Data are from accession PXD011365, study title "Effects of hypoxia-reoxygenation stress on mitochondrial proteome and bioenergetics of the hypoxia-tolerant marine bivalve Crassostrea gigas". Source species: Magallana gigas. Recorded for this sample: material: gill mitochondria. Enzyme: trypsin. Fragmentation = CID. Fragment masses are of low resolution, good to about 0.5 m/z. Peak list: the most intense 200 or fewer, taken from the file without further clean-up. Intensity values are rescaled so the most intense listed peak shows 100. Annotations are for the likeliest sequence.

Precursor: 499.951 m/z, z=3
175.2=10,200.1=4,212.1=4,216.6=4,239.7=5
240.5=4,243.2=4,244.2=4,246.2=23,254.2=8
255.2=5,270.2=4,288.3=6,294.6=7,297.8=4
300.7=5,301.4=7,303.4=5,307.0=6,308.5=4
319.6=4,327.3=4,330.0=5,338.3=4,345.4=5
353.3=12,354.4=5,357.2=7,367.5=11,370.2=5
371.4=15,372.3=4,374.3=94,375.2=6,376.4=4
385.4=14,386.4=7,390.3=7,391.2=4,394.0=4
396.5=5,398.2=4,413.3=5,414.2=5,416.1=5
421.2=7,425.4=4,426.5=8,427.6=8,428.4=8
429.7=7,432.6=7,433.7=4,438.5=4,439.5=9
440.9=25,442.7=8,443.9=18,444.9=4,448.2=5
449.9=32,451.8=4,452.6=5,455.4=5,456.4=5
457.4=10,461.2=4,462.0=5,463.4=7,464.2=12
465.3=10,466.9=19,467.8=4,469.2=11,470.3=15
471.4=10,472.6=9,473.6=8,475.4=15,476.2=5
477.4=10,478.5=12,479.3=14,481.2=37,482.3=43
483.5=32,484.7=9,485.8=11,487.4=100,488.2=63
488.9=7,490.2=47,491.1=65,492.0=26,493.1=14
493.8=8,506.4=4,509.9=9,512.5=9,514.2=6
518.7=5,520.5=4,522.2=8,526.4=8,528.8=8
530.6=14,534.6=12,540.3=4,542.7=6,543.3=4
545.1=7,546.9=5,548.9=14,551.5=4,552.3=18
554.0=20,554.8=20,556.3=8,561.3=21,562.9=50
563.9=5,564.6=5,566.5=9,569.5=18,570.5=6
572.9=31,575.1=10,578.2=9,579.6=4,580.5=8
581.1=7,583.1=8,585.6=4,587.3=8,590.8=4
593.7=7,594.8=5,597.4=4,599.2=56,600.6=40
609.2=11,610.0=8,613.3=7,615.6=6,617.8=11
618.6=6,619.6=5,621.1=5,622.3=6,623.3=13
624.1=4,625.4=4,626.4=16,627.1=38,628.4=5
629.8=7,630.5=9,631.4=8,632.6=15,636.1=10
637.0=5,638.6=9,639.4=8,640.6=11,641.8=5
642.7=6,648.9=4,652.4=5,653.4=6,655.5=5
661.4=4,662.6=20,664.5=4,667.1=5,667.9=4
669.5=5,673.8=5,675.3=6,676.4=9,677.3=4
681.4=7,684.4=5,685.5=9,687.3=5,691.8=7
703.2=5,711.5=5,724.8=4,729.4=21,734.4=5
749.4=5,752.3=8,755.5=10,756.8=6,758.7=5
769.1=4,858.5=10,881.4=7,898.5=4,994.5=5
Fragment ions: 175.2 [y1 +R], 246.2 [y2 +A], 374.3 [y3 +Q], 487.4 [y4 +L], 600.6 [y5 +L], 729.4 [y6 +E], 858.5 [y7 +E], 685.5 [y12 2+], 569.5 [b5], 449.9 [b8 2+ +AEE], 562.9 [b10 2+ +LL], 627.1 [b11 2+ +Q], 662.6 [b12 2+ +A], 470.3 [y4-NH3], 385.4 [b7 2+ or b3], 375.2 [y3 M+1], 570.5 [b5 M+1]
Proposed peptide: QKQALAEELLQAR, firm
Modified residues: none
Molecular formula: C64H112N20O21
Calculated monoisotopic mass: 1496.8311 Da
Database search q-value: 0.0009
Neutral mass: 1496.831 Da